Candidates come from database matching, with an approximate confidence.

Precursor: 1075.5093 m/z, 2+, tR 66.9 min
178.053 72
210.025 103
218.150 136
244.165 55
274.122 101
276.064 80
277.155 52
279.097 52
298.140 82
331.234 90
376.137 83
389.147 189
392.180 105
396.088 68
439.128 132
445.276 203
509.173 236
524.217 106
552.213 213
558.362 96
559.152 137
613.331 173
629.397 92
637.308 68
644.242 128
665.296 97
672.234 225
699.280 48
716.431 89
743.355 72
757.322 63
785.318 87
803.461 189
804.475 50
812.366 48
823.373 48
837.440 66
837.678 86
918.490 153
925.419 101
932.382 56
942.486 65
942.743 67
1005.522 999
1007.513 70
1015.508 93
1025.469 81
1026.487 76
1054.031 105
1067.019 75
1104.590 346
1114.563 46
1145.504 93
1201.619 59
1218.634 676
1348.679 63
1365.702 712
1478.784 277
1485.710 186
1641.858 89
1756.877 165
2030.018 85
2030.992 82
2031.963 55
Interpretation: MLLFC[+57.0215]PGC[+57.0215]GNGLIVEEGQR
Probability correct: 60%
Also possible: anything else (40%)
Neutral mass: 2149.004 Da
Marked peaks:
743.355,y(14)++
823.373,y(15)++
1067.019,precursor-NH3++
1114.563,y(10)
1485.710,y(14)

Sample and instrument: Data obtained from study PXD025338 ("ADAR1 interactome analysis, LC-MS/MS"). Sampled organism(s): Homo sapiens. Conditions of this sample: strain: HEK-293T; material: cells. Protease used: trypsin. These are HCD spectra acquired on Q Exactive.